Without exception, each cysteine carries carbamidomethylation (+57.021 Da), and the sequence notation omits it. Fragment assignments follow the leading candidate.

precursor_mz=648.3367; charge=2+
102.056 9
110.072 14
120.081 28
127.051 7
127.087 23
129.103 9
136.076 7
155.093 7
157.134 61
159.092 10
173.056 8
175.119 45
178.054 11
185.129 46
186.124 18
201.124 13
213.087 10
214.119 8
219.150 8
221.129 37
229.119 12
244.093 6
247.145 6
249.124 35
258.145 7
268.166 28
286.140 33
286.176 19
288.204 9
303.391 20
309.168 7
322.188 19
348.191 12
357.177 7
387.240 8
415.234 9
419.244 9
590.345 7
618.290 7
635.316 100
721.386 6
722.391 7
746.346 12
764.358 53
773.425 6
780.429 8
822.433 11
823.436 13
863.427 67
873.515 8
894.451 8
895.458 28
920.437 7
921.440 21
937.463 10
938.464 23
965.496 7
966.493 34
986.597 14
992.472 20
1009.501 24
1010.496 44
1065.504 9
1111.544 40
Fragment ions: 175.119 (y1), 322.188 (y2), 635.316 (y5), 764.358 (y6), 863.427 (y7), 1010.496 (y8), 1111.544 (y9), 185.129 (b2), 286.176 (b3), 618.290 (y5-NH3), 746.346 (y6-H2O), 268.166 (b3-H2O), 415.234 (b4-H2O), 157.134 (a2), 201.124 (int VE-CO), 219.150 (int FV-CO), 221.129 (int TF-CO), 229.119 (int VE), 247.145 (int FV), 249.124 (int TF), 348.191 (int TFV), 102.056 (Imm-E), 120.081 (Imm-F)
What it could be:
1. AITFVEPSEFR (99%)
Formula: C60H90N14O18; Precursor mass error: +2.4 ppm; Intensity explained: 58%; Bonds covered: 7 of 10; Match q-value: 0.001; Precursor neutral mass: 1294.659 Da

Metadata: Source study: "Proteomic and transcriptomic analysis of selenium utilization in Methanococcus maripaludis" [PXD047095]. In terms of species, the sample is from Methanococcus maripaludis. The study asks which genes and proteins of the methanogenic archaeon Methanococcus maripaludis respond to selenium supply. Five replicate cultures grown with selenite (culture 0) were serially passaged eight times in selenium-free medium (cultures 1 to 8), and the proteome and transcriptome of selenium-adequate and selenium-depleted cells were compared. Selenium sources and putative transporter mutants were further tested with a reporter strain. Recorded for this sample: strain: JJ (DSM 2067); genome: CP026606; material: cells; medium: McSe medium. For digestion, trypsin was used. Precursors were fragmented using HCD; instrument: Q Exactive.